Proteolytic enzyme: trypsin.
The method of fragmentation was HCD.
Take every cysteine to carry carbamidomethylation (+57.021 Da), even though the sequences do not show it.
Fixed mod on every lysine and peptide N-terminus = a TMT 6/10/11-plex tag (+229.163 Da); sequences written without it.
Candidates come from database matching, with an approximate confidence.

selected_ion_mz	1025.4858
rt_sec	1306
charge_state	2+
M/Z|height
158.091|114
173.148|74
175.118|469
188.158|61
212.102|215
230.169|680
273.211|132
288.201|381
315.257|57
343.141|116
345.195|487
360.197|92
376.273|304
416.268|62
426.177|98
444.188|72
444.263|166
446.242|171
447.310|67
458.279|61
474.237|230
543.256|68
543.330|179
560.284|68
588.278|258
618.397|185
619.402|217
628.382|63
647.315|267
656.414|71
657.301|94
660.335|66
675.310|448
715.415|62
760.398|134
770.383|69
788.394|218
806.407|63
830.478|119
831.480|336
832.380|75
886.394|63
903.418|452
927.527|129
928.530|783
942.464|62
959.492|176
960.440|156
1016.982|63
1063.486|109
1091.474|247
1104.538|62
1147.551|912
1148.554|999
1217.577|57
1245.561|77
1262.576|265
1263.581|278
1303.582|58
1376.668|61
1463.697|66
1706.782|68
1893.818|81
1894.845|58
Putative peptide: DENSIN[Deamidated]GMPNMTVELR
Match confidence: 99%
PTMs: deamidation on N6
Formula: C81[13C]4H141N22[15N]O31S2
Calculated mass: 2048.9710 Da
Precursor error: -6.8 ppm
Intensity explained: 68%
Bond coverage: 10 of 15
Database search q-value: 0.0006
Fragment annotation: y1 at 175.118, y2 at 288.201, y8 at 959.492, y10 at 1147.551, y11 at 1262.576, b1 at 345.195, b2 at 474.237, b3 at 588.278, b4 at 675.310, b5 at 788.394, b6 at 903.418, b7 at 960.440, b8 at 1091.474, y1-NH3 at 158.091, y8-NH3 at 942.464, y11-NH3 at 1245.561, b4-H2O at 657.301, b5-H2O at 770.383, b6-NH3 at 886.394, a2 at 446.242, a3 at 560.284, a4 at 647.315, a5 at 760.398, a8 at 1063.486, precursor-NH3²⁺ at 1016.982, int. PN at 212.102, int. MPN at 343.141, int. PNMT at 444.188, int. PNMTV at 543.256, intact tag at 230.169, y10 13C at 1148.554, y11 13C at 1263.581